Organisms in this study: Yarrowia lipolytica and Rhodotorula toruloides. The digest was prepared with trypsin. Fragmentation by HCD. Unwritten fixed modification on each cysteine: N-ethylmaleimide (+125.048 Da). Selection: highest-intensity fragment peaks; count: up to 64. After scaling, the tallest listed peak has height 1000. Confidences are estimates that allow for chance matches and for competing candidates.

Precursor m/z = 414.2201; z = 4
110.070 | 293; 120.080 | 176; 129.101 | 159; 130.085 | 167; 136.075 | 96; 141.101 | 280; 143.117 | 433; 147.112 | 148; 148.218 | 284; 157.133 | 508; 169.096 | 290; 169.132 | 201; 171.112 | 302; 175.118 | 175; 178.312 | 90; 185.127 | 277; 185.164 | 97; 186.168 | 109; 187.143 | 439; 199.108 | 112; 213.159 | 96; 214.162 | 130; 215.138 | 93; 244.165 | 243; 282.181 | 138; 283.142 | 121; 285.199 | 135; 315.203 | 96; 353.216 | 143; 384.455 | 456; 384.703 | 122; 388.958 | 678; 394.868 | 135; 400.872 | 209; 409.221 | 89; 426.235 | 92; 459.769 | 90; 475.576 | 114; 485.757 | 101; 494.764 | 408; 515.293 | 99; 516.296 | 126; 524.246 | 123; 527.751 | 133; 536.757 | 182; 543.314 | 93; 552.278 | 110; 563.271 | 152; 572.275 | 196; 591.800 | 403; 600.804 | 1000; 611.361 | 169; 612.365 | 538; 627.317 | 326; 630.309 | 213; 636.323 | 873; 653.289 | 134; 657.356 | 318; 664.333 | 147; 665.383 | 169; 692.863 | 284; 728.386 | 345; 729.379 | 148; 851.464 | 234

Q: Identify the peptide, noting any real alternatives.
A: TPALAPDHWQRPHK (0.99)

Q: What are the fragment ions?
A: {"y1": 147.11, "y5": 665.38, "y6": 851.46, "y6^2": 426.24, "y7^2": 494.76, "y8^2": 552.28, "y9^2": 600.80, "y9^3": 400.87, "y10^2": 636.32, "y11^2": 692.86, "y12^2": 728.39, "y13^4": 388.96, "b2": 199.11, "y1-18": 129.10, "y1-17": 130.09, "y9-18^2": 591.80, "y10-18^2": 627.32, "a2": 171.11, "int PAL": 282.18, "int PALA": 353.22, "imm. H": 110.07}